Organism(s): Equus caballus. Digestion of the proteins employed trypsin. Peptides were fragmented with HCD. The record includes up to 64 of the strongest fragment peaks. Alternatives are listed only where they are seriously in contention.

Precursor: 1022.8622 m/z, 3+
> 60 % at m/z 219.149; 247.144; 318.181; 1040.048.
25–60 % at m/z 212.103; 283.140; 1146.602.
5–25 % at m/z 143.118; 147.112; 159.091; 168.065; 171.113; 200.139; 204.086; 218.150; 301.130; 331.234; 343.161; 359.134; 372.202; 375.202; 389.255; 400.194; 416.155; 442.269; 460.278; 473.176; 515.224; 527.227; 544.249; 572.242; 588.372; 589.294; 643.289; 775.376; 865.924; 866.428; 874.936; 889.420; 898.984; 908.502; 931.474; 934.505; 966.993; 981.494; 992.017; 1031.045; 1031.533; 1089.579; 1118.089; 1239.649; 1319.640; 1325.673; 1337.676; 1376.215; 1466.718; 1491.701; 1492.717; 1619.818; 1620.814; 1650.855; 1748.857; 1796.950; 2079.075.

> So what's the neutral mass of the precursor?
Multiplying (m/z − 1.00728) by 3 gives a neutral mass of 3065.565 Da.

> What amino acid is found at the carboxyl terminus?
It is lysine (K).

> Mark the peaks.
247.144 (b2), 1040.048 (y19^2+), 318.181 (b3), 219.149 (a2), 1146.602 (y22^2+), 212.103 (int PN), 283.140 (int PNA), 159.091 (Imm-W), 1325.673 (y25^2+), 143.118 (int VA-CO), 1796.950 (y16), 1239.649 (y23^2+), 171.113 (int VA), 460.278 (y4), 331.234 (y3), 1118.089 (y21^2+), 343.161 (int AVGD), 898.984 (y16^2+), 442.269 (y4-H2O), 2079.075 (y19), 301.130 (int WGG), 1031.533 (y19-NH3^2+), 416.155 (int GDWG), 218.150 (y2), 588.372 (y5), 147.112 (y1), 1089.579 (y20^2+), 934.505 (y17^2+), 1031.045 (y19-H2O^2+), 400.194 (int WGGV), 589.294 (b6), 889.420 (b9), 200.139 (y2-H2O), 359.134 (int GDW), 775.376 (b7)

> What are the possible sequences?
1. FVAVGDWGGVPNAPFYTARETATAKEIAK - 99%

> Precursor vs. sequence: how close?
Computed m/z 1022.8610, giving +1.2 ppm error.

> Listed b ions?
b2, b3, b6, b7 and b9.

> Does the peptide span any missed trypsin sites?
2, after R19 and K25.

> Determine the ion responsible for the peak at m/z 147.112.
At m/z 147.112 the ion is y1, which denotes the last residue (K), charge 1+.